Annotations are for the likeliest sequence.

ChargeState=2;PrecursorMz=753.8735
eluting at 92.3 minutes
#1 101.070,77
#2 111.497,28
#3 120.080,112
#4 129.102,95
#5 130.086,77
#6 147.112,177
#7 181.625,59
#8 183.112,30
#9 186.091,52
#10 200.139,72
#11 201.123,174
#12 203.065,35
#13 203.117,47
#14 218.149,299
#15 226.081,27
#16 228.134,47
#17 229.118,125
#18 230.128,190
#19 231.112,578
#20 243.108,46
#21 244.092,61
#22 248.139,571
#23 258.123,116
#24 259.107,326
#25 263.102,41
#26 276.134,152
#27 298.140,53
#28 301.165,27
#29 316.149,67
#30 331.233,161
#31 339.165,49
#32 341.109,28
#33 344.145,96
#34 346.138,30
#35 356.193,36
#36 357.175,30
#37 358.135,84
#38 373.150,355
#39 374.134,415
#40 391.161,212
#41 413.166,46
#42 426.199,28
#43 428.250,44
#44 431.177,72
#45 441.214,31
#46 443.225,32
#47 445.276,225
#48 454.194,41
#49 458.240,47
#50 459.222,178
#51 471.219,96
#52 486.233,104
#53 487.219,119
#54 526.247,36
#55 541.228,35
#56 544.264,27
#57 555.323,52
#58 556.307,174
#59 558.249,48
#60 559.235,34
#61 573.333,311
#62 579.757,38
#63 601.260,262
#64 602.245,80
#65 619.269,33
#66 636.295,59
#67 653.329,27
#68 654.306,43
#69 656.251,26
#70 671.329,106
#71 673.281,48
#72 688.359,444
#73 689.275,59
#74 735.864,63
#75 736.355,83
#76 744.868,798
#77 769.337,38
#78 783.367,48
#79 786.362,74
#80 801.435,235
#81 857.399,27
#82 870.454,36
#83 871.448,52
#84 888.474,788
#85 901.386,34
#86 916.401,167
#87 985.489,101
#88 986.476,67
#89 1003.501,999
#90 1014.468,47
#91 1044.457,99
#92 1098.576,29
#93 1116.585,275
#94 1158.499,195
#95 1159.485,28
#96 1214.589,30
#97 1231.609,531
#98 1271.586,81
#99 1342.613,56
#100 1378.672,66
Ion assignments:
y1: 147.112
y2: 218.149
y3: 331.233
y4: 445.276
y5: 573.333
y6: 688.359
y7: 801.435
y8: 888.474
y9: 1003.501
y10: 1116.585
y11: 1231.609
y12: 1378.672
b2: 276.134
b3: 391.161
b5: 619.269
y1-H2O: 129.102
y1-NH3: 130.086
y2-H2O: 200.139
y2-NH3: 201.123
y4-NH3: 428.250
y5-NH3: 556.307
y6-NH3: 671.329
y8-NH3: 871.448
y9-H2O: 985.489
y9-NH3: 986.476
y10-H2O: 1098.576
y11-NH3: 1214.589
b2-H2O: 258.123
b2-NH3: 259.107
b3-H2O: 373.150
b3-NH3: 374.134
b4-H2O: 486.233
b4-NH3: 487.219
b5-H2O: 601.260
b5-NH3: 602.245
b6-NH3: 689.275
b8-H2O: 916.401
b9-H2O: 1044.457
b10-H2O: 1158.499
b10-NH3: 1159.485
b11-H2O: 1271.586
b12-H2O: 1342.613
a1: 101.070
a2: 248.139
parent-H2O²⁺: 744.868
internal-DS: 203.065
internal-NL: 228.134
internal-DL: 229.118
internal-QN: 243.108
internal-DQ: 244.092
internal-FD: 263.102
internal-LDS-H2O: 298.140
internal-LDS: 316.149
internal-DLD: 344.145
internal-QNL: 356.193
internal-LDQ: 357.175
internal-DQN: 358.135
internal-DLDS: 431.177
internal-LDQN: 471.219
F immonium: 120.080
Putative IDs:
1. QFDLDSLDQNLAK: 0.50
2. QFDIDSLDQNLAK: 0.50
Mass alone cannot separate the I and L versions.
Neutral mass: 1505.732 Da

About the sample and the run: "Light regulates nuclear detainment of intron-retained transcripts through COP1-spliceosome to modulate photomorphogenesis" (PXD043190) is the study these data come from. Biological source: Arabidopsis thaliana. The study asks how light and the E3 ligase COP1 control intron retention and nuclear detainment of intron-retained transcripts through the spliceosome during Arabidopsis seedling photomorphogenesis. For this proteomics part, tagged dominant cop1-6 suppressor proteins (DCS1–DCS6) were immunoprecipitated from overexpression lines, and co-purified proteins were identified to define the DCS interactomes and their links to the spliceosome. The digest was prepared with trypsin. Peptides were fragmented with HCD and the spectra were recorded on Orbitrap Fusion.